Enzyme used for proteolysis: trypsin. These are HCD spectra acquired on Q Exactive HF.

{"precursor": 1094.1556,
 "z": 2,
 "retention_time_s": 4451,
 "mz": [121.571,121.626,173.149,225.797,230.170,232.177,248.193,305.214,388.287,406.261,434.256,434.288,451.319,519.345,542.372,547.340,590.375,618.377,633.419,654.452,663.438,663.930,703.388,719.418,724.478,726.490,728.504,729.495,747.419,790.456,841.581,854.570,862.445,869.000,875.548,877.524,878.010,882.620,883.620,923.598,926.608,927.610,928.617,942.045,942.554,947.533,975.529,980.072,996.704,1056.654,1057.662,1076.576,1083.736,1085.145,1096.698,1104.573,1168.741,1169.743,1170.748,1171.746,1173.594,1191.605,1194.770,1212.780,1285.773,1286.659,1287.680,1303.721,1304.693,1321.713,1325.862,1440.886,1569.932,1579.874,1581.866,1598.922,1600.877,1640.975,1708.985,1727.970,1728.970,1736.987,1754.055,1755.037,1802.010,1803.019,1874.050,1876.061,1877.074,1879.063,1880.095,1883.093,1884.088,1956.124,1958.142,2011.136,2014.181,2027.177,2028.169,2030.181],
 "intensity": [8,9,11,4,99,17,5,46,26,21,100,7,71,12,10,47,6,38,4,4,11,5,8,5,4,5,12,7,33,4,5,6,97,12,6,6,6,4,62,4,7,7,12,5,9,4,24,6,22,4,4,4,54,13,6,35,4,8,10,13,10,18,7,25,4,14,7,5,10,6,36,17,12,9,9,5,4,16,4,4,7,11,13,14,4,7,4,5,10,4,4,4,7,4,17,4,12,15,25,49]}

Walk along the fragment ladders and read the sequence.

Precursor m/z 1094.1556 at 2+ works out to 2186.297 Da neutral mass.

For the y series, read from the C-terminus and start from water plus a proton (19.018):
y1 451.319: +432.301 = K(+304.21)
y2 883.620: +432.301 = K(+304.21)
y3 996.704: +113.084 = L/I
y4 1083.736: +87.032 = S
y5 1212.780: +129.044 = E
y6 1325.862: +113.082 = L/I
y7 1440.886: +115.024 = D
y8 1569.932: +129.046 = E
y9 1640.975: +71.043 = A
y10 1754.055: +113.080 = L/I
From the final y ion to the whole peptide (MH+): 433.25 = E with the terminal +304.21

b ions: N-terminus first, starting mass one proton (1.007):
b1 434.256: +433.249 = E with the terminal +304.21
b2 547.340: +113.084 = L/I
b3 618.377: +71.037 = A
b4 747.419: +129.042 = E
b5 862.445: +115.026 = D
b6 975.529: +113.084 = L/I
b7 1104.573: +129.044 = E
b8 1191.605: +87.032 = S
b9 1304.693: +113.088 = L/I
b10 1736.987: +432.294 = K(+304.21)
The last b ion falls 432.31 short of MH+ minus water, which corresponds to K(+304.21)

Matched to (tmtpro)-ELAEDIESLK(tmtpro)K(tmtpro), 2186.298 Da calc. The ladders do not distinguish L from I.

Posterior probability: 99%
Marked peaks:
cleaved tag	305.214
a1	406.261
b1	434.256
y1-17	434.288
y1	451.319
a2	519.345
b2	547.340
b3	618.377
y6^2	663.438
b4	747.419
b5	862.445
b10^2	869.000
y10^2	877.524
y2	883.620
a6	947.533
b6	975.529
y3	996.704
a7	1076.576
y4	1083.736
precursor-18^2	1085.145
b7	1104.573
b8-18	1173.594
b8	1191.605
y5-18	1194.770
y5	1212.780
b9	1304.693
y6	1325.862
y7	1440.886
y8	1569.932
y9	1640.975
a10	1708.985
b10	1736.987
y10	1754.055